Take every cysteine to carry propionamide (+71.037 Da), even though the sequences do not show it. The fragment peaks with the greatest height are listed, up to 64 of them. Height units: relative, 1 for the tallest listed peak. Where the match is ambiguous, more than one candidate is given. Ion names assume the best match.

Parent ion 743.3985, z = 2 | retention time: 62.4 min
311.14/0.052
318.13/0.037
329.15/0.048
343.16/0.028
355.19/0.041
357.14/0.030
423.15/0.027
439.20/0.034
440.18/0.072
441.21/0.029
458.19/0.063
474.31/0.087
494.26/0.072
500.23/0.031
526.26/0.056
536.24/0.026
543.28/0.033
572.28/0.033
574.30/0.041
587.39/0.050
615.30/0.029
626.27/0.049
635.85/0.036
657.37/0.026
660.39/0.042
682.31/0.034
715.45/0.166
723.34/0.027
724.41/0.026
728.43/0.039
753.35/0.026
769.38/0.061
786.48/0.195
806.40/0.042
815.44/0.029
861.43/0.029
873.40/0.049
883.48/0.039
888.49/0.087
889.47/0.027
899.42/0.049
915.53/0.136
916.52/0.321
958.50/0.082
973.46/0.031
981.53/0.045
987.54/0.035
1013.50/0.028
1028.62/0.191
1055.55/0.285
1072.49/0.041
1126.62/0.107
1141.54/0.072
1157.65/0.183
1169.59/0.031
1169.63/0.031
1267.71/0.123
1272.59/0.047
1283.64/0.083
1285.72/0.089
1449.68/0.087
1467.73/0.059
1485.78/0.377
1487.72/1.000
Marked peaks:
y4	474.31
y5	587.39
y6	715.45
y7	786.48
y8	915.53
y9	1028.62
y10	1157.65
y11	1285.72
b3	329.15
b4	458.19
b8	899.42
y11-H2O	1267.71
b3-H2O	311.14
b4-H2O	440.18
b6-H2O	682.31
b7-H2O	753.35
Top hit: EAQELEAQLSLVR
Confidence in the match: high, 99%
Modified residues: none
Calculated mass: 1484.7835 Da
Cleavages seen: 8 of 12
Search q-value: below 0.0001
Species: Homo sapiens
Order taken from the database: E1-A2, S10-R13

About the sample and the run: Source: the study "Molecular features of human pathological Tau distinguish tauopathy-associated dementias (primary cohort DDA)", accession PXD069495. Species of origin: Homo sapiens. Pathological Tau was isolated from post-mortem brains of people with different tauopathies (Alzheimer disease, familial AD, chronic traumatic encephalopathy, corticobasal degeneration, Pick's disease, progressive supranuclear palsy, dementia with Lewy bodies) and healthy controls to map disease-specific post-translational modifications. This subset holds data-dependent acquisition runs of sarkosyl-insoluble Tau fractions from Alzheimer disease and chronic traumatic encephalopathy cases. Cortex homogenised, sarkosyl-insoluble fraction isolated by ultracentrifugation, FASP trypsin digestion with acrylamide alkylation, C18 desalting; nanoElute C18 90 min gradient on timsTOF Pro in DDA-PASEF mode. Recorded for this sample: material: cerebral cortex; clinical group: chronic traumatic encephalopathy; extract: sarkosyl-insoluble fraction. The digesting enzyme was trypsin. MS/MS acquired on timsTOF Pro.